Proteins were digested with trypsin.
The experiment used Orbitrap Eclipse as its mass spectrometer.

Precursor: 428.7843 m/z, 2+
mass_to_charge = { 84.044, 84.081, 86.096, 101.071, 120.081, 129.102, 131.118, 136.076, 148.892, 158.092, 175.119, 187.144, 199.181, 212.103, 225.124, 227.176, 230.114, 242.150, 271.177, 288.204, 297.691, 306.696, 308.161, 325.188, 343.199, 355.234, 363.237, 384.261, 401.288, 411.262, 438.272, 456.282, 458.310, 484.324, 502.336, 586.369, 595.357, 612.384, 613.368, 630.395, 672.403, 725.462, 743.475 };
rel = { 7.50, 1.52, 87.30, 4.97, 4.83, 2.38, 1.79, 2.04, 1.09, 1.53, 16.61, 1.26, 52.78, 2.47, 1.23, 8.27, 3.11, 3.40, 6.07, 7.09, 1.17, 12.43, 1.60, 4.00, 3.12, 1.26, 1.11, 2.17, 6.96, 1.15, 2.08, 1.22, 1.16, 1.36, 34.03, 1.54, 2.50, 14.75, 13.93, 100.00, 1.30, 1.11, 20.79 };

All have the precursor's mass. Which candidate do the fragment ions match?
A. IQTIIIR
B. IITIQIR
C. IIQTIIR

C

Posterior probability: 99%
Assigned peaks:
- 175.119: y(1)
- 288.204: y(2)
- 401.288: y(3)
- 502.336: y(4)
- 630.395: y(5)
- 743.475: y(6)
- 227.176: b(2)
- 355.234: b(3)
- 456.282: b(4)
- 158.092: y(1)-NH3
- 271.177: y(2)-NH3
- 384.261: y(3)-NH3
- 484.324: y(4)-H2O
- 612.384: y(5)-H2O
- 613.368: y(5)-NH3
- 306.696: y(5)-H2O^2
- 725.462: y(6)-H2O
- 363.237: y(6)-H2O^2
- 438.272: b(4)-H2O
- 199.181: a(2)
- 212.103: int(QT-H2O)
- 230.114: int(QT)
- 242.150: int(IQ)
- 325.188: int(IQT-H2O)
- 343.199: int(IQT)
- 84.044: imm(Q-NH3)
- 86.096: imm(L/I)
- 101.071: imm(Q)